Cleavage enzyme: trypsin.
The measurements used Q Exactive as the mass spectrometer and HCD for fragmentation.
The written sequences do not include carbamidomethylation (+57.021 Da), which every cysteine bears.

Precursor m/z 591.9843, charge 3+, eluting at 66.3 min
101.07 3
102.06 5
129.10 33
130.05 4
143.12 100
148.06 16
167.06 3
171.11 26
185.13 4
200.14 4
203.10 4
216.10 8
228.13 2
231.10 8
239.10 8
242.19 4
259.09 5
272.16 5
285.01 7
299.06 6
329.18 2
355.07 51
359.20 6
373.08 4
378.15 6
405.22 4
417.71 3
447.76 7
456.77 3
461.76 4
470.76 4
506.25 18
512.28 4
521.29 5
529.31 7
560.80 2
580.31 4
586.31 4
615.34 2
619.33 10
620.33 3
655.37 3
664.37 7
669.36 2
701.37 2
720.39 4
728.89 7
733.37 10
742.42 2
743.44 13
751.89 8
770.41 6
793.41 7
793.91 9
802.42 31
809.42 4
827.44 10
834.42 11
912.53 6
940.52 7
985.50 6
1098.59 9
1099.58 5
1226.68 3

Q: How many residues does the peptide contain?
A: 17 residues long.

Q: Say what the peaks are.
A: 148.06 y1; 378.15 y3; 506.25 y4; 619.33 y5; 733.37 y6; 834.42 y7; 417.71 y7++; 701.37 y13++; 751.89 y14++; 802.42 y15++; 171.11 b2; 272.16 b3; 529.31 b5; 770.41 b8; 827.44 b9; 940.52 b10; 470.76 b10++; 521.29 b11++; 130.05 y1-H2O; 259.09 y2-H2O; 793.41 y15-H2O++; 512.28 b5-NH3; 809.42 b9-H2O; 405.22 b9-H2O++; 461.76 b10-H2O++; 143.12 a2; 742.42 a8; 912.53 a10; 586.31 precursor-NH3+++; 200.14 int(NI-CO); 203.10 int(TT); 216.10 int(TN); 228.13 int(NI); 231.10 int(TE); 242.19 int(IK); 329.18 int(LTN); 359.20 int(TTR); 102.06 Imm-E; 793.91 y15-H2O++ 13C

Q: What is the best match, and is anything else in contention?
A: GLTTRPGSGLTNIKTEE
Confidence: confident, 99%

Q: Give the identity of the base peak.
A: The peak at m/z 143.12 belongs to a2, i.e. the first 2 residues (GL), charge 1+, minus CO.

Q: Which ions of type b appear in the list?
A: b2, b3, b5, b8, b9, b10 and b11.

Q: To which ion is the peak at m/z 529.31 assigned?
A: m/z 529.31 is due to b5, that is, the first 5 residues (GLTTR), charge 1+.

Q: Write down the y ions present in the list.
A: y1, y3, y4, y5, y6, y7, y13, y14 and y15.